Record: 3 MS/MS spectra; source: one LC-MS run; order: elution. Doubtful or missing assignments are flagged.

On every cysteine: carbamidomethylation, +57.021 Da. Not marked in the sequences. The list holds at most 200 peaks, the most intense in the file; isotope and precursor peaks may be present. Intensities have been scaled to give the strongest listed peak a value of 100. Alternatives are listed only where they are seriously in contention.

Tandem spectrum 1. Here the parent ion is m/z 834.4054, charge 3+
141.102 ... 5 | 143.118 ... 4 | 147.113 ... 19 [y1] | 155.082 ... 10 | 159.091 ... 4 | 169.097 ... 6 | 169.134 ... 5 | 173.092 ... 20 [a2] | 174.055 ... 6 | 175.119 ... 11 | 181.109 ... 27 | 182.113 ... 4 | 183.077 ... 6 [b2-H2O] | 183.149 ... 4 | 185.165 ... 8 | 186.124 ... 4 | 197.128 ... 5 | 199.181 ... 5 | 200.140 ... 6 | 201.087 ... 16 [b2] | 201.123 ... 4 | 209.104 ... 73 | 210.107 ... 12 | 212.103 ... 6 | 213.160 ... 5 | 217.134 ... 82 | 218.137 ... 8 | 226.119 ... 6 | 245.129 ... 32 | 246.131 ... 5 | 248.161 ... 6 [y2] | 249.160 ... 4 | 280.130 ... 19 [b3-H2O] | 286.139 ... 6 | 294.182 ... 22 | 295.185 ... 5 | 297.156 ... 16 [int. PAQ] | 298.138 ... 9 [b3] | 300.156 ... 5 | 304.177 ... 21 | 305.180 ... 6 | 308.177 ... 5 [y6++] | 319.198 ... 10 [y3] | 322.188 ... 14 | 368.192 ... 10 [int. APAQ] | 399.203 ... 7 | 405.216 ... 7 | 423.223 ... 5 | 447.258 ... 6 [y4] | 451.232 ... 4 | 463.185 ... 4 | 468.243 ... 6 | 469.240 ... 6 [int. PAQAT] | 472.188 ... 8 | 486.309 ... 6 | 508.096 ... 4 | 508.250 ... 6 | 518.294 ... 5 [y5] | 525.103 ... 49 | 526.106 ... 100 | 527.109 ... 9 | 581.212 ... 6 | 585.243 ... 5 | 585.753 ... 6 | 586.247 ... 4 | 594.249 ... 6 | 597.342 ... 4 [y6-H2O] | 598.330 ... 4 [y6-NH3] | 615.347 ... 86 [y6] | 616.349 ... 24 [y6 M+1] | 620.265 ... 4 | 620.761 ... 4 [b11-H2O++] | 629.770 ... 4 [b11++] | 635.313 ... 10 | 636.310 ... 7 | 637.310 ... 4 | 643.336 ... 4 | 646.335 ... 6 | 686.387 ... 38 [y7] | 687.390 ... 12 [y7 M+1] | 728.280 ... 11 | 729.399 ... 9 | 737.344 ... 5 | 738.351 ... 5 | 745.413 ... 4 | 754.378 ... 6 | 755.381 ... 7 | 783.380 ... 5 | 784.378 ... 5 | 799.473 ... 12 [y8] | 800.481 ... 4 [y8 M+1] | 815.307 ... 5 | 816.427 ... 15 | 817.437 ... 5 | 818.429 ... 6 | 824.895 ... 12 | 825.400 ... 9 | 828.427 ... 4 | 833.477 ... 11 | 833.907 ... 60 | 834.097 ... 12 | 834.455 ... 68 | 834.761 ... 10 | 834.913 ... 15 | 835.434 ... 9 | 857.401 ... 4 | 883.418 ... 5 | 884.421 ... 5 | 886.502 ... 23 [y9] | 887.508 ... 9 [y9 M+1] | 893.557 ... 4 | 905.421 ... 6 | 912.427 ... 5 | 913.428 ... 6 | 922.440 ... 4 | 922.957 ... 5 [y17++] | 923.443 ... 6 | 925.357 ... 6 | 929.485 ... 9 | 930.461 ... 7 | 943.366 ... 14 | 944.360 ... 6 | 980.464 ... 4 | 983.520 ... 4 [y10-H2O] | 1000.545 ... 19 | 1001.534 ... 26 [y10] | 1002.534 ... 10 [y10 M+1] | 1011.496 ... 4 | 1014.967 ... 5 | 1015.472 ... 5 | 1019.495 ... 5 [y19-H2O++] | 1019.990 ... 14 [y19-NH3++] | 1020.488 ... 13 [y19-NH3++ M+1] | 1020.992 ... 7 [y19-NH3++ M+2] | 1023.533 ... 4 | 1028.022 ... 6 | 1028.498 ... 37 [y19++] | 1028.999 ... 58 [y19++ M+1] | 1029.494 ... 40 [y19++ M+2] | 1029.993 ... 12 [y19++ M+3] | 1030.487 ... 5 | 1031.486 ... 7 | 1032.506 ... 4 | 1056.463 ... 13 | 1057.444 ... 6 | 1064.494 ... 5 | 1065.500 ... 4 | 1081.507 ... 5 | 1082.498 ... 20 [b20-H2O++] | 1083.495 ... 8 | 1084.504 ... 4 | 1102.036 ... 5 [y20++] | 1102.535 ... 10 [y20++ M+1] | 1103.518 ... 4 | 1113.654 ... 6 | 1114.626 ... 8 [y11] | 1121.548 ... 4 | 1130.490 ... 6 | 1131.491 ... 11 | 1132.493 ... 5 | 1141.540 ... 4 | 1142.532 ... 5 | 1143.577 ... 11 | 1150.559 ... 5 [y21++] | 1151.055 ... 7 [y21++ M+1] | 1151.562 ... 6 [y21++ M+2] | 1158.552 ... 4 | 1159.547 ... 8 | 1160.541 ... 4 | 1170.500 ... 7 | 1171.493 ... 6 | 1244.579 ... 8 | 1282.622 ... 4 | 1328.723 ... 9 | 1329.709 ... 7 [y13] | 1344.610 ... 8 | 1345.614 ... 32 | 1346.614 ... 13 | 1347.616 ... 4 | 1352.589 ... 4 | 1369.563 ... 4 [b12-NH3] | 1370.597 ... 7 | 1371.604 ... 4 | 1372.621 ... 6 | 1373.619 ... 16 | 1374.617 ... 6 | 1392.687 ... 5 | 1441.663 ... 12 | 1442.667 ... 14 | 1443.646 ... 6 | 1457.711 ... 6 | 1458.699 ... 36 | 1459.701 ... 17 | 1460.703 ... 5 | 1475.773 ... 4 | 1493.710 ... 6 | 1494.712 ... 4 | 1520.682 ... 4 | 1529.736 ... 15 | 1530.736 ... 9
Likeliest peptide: EAPFPNACHFSQIN[Deamidated]SLAPAQATK at M+1, 65% or EAPFPN[Deamidated]ACHFSQIN[Deamidated]SLAPAQATK, 20% or something unlisted, 15%

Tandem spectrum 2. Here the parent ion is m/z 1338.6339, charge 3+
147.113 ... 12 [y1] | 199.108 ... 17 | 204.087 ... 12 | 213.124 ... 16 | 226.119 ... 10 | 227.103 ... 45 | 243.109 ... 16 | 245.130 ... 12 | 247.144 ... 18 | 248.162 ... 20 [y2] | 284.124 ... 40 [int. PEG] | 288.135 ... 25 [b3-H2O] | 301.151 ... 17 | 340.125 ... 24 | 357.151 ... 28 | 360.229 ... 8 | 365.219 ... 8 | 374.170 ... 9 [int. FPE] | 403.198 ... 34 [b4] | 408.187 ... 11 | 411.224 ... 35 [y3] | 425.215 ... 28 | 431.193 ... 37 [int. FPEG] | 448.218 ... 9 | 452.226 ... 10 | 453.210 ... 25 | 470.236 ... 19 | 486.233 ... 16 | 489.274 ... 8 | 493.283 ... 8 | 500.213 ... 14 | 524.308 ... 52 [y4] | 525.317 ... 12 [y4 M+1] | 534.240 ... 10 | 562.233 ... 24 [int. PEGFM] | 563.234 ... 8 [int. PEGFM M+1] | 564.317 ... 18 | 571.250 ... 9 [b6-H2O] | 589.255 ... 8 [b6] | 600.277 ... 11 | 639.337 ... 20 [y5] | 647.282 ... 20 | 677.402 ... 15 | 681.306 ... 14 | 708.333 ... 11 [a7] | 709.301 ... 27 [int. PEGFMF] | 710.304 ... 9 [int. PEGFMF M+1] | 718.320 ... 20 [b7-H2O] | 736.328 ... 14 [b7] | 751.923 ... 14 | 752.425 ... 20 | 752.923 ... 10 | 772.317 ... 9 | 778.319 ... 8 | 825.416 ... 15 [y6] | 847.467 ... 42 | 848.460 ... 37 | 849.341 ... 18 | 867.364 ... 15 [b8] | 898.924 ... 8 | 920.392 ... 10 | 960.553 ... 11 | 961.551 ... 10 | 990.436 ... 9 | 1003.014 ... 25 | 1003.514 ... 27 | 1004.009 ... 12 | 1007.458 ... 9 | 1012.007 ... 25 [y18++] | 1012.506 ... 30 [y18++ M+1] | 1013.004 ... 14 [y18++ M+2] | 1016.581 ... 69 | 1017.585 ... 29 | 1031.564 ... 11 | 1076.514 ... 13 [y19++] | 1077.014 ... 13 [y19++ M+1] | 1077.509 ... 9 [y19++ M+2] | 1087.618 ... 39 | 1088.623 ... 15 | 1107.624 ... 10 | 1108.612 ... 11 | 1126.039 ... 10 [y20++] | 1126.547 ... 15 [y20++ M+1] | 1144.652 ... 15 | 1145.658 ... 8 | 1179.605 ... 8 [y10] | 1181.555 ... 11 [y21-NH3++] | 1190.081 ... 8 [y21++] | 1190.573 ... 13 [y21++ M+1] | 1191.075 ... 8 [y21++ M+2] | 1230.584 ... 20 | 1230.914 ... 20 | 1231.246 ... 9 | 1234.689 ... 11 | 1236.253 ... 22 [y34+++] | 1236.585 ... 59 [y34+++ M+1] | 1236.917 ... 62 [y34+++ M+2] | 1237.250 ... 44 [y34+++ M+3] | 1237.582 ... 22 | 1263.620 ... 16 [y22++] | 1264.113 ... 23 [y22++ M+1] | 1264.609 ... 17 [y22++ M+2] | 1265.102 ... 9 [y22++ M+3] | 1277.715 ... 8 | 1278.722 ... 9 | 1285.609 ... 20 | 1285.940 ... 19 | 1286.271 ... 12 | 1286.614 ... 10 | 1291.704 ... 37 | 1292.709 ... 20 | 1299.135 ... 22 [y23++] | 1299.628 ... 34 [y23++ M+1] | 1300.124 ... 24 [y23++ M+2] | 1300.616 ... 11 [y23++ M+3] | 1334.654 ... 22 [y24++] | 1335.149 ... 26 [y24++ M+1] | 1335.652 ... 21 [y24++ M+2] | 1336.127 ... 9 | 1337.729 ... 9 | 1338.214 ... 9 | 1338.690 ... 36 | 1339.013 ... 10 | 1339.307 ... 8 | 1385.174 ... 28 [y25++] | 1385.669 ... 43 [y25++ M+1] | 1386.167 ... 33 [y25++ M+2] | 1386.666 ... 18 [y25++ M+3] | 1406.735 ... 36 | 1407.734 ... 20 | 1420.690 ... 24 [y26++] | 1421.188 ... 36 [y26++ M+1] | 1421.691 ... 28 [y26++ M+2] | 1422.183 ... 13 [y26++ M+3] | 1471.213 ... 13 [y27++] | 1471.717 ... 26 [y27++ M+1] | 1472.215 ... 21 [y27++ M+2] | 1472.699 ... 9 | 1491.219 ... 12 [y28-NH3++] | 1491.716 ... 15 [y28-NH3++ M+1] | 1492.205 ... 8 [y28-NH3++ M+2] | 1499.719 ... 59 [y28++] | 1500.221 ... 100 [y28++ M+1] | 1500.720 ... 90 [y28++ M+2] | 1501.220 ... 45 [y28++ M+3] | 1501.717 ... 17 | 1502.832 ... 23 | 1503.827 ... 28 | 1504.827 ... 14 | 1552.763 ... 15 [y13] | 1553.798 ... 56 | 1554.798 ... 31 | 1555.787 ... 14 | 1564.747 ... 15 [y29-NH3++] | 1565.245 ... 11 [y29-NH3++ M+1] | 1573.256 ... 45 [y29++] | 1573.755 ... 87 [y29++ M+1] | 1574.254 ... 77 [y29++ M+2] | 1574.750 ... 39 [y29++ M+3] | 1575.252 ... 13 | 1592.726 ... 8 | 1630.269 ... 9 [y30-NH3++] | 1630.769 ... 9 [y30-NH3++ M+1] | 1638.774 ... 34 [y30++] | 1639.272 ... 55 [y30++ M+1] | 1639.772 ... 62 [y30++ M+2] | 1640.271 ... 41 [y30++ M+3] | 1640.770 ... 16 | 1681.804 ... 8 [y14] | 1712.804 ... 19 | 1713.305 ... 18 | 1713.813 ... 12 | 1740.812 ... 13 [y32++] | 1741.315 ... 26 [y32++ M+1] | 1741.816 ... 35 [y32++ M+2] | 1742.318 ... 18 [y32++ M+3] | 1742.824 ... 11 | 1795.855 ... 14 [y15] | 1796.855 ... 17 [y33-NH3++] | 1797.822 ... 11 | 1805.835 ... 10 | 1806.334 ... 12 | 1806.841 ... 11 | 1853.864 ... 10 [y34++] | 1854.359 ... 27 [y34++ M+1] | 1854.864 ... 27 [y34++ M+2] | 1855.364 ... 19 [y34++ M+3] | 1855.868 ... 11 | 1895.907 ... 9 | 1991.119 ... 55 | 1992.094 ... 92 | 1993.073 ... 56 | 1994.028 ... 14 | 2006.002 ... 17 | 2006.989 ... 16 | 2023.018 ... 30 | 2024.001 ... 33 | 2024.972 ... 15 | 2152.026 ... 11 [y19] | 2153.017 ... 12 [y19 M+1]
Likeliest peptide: ASFPEGFMFGTATAAFQVEGAVNEGCRGPSLWDIYTK at M+2, 99%
PTMs: only the fixed ones
Monoisotopic mass: 4010.8608 Da

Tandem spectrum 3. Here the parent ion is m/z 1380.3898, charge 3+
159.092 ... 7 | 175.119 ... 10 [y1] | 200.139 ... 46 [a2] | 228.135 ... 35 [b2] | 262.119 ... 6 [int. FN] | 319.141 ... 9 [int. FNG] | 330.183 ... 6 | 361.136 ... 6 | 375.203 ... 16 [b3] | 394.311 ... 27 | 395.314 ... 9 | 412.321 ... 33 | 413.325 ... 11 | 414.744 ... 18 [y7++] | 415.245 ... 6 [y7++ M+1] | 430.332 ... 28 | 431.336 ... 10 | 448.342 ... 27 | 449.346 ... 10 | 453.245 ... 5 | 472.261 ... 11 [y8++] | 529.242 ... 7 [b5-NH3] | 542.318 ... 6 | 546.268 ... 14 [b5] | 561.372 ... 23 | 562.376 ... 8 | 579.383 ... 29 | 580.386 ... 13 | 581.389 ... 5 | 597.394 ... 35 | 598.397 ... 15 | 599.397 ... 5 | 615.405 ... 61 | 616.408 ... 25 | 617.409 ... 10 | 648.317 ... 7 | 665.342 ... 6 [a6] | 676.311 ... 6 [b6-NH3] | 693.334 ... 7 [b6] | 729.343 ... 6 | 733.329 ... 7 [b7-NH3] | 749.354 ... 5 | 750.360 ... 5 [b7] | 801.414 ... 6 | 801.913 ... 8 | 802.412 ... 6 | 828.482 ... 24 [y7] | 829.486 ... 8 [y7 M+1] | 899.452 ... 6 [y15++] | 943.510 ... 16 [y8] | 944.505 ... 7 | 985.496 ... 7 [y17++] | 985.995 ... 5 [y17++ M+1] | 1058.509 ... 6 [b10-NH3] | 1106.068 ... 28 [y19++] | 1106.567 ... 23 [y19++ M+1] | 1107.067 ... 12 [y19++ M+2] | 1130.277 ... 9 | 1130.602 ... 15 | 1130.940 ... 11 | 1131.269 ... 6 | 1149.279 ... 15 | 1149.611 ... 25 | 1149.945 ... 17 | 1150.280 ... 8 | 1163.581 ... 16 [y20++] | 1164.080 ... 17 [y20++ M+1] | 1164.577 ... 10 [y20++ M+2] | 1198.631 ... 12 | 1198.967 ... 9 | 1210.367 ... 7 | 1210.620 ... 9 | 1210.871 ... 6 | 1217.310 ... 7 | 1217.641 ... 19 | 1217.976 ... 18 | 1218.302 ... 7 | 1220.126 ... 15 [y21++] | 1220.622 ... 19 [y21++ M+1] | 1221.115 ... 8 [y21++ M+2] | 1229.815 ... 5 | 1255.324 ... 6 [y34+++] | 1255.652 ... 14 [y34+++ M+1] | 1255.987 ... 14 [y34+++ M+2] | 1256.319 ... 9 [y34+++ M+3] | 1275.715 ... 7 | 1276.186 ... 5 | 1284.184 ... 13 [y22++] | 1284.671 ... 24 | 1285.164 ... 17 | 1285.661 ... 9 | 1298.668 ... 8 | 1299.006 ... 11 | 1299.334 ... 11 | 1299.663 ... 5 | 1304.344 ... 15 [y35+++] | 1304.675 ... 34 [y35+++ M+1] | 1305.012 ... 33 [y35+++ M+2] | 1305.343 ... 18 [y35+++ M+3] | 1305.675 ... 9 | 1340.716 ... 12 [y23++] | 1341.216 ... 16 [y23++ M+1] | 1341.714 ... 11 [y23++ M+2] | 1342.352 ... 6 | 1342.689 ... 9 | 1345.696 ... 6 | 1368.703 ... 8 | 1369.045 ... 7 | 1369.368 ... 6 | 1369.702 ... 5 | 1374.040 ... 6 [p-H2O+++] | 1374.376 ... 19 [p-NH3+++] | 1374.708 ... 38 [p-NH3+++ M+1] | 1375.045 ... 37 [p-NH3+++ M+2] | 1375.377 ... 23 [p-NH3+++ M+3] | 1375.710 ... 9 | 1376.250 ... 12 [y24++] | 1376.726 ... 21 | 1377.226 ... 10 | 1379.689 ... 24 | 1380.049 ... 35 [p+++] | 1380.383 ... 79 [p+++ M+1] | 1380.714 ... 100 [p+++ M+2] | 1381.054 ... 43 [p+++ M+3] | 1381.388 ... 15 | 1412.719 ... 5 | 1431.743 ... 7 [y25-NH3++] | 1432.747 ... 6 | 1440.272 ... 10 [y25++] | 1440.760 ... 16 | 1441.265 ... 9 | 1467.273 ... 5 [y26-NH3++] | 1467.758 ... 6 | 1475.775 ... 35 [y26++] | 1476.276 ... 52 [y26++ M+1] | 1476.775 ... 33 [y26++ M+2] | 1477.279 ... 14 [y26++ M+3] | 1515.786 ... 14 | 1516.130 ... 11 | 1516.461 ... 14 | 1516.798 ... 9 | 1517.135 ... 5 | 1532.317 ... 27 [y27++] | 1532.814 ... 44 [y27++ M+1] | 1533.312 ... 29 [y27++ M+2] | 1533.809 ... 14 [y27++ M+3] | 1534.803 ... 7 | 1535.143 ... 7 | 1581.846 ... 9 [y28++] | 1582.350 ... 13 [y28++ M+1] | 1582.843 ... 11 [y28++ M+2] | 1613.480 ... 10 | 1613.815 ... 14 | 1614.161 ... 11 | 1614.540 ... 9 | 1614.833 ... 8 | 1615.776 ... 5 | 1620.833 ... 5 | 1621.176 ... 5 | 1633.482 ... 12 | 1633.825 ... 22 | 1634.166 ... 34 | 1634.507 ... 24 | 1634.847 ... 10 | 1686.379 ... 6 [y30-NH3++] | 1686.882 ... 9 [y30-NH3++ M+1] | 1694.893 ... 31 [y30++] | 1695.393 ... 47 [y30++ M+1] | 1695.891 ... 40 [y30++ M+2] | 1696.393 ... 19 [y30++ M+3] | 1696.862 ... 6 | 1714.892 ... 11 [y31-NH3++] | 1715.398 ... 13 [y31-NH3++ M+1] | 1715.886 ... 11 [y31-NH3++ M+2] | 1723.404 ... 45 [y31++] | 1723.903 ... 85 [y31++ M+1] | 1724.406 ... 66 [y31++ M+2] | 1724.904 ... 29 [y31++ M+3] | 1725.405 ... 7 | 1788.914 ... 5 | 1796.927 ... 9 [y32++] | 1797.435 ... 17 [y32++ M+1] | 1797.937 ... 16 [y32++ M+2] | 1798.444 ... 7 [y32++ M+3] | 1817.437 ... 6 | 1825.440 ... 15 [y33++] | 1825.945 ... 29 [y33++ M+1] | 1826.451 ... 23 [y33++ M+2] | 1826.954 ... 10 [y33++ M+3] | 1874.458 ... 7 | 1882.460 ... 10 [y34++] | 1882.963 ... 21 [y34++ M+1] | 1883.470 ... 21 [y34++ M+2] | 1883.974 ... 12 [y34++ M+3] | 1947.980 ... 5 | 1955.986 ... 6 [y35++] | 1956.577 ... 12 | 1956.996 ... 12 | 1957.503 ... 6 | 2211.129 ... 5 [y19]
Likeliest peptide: NIFNGFGPEVIAQALKIDLQTAQQLQNQDDNRGNIVR at M+1, 99%
PTMs: none
Monoisotopic mass: 4137.1356 Da

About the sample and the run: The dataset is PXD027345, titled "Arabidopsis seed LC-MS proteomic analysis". Sample source (organism): Arabidopsis thaliana. The study follows total protein levels in Arabidopsis seeds at five physiological stages of germination: dry seed and 6, 26, 48 and 72 hours after imbibition, each in three biological replicates. The proteome was compared with total and polysome-associated mRNA from the same extracts to test whether changes in polysome association precede changes in protein abundance. Freeze-dried seeds extracted in Tris/sucrose/KCl/MgCl2 buffer with cycloheximide and chloramphenicol; chloroform/methanol precipitation; tryptic digest; Oasis HLB SPE cleanup; nanoAcquity 2-D UPLC coupled to Q Exactive HF. The digesting enzyme was trypsin. Peptides were fragmented with HCD and the spectra were recorded on Q Exactive HF.